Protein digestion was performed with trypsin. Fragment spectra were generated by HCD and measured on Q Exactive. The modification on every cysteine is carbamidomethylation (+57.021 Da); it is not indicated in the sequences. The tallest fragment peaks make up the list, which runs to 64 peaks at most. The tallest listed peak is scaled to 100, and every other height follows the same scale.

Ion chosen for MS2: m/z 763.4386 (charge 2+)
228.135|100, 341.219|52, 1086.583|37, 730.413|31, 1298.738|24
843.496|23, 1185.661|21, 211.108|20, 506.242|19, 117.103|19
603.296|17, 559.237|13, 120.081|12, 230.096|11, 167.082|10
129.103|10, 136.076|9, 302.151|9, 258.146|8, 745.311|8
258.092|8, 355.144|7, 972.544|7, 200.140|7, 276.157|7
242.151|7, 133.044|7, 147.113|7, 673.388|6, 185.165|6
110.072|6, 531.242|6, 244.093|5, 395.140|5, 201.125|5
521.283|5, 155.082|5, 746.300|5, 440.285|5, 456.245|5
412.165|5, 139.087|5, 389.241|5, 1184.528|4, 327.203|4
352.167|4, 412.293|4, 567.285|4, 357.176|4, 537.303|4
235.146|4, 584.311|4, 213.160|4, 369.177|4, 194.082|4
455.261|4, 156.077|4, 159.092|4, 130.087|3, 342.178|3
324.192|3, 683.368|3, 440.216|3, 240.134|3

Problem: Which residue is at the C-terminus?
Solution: The residue is lysine (K).

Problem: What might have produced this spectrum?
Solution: VQLVNELGGNLIEK
Est. probability: 0.99

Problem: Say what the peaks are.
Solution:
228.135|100 [b2], 341.219|52 [b3], 1086.583|37 [y10], 730.413|31 [y7], 1298.738|24 [y12]
843.496|23 [y8], 1185.661|21 [y11], 211.108|20 [b2-NH3], 506.242|19 [unknown], 117.103|19 [unknown]
603.296|17 [unknown], 559.237|13 [unknown], 120.081|12 [unknown], 230.096|11 [unknown], 167.082|10 [unknown]
129.103|10 [y1-H2O], 136.076|9 [unknown], 302.151|9 [unknown], 258.146|8 [y2-H2O], 745.311|8 [unknown]
258.092|8 [unknown], 355.144|7 [unknown], 972.544|7 [y9], 200.140|7 [a2], 276.157|7 [y2]
242.151|7 [internal-QL], 133.044|7 [unknown], 147.113|7 [y1], 673.388|6 [y6], 185.165|6 [internal-LV-CO]
110.072|6 [unknown], 531.242|6 [unknown], 244.093|5 [internal-NE], 395.140|5 [unknown], 201.125|5 [unknown]
521.283|5 [unknown], 155.082|5 [unknown], 746.300|5 [unknown], 440.285|5 [b4], 456.245|5 [internal-LVNE]
412.165|5 [unknown], 139.087|5 [unknown], 389.241|5 [y3], 1184.528|4 [unknown], 327.203|4 [internal-LVN]
352.167|4 [unknown], 412.293|4 [a4], 567.285|4 [unknown], 357.176|4 [internal-NEL], 537.303|4 [b5-NH3]
235.146|4 [unknown], 584.311|4 [unknown], 213.160|4 [internal-LV], 369.177|4 [unknown], 194.082|4 [unknown]
455.261|4 [internal-QLVN], 156.077|4 [unknown], 159.092|4 [unknown], 130.087|3 [y1-NH3], 342.178|3 [internal-LGGN]
324.192|3 [b3-NH3], 683.368|3 [b6], 440.216|3 [unknown], 240.134|3 [unknown]

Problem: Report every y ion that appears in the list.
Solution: y1, y2, y3, y6, y7, y8, y9, y10, y11 and y12.

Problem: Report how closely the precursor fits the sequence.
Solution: The error is +7.5 ppm, given a calculated m/z of 763.4329.

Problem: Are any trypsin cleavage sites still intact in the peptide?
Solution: None.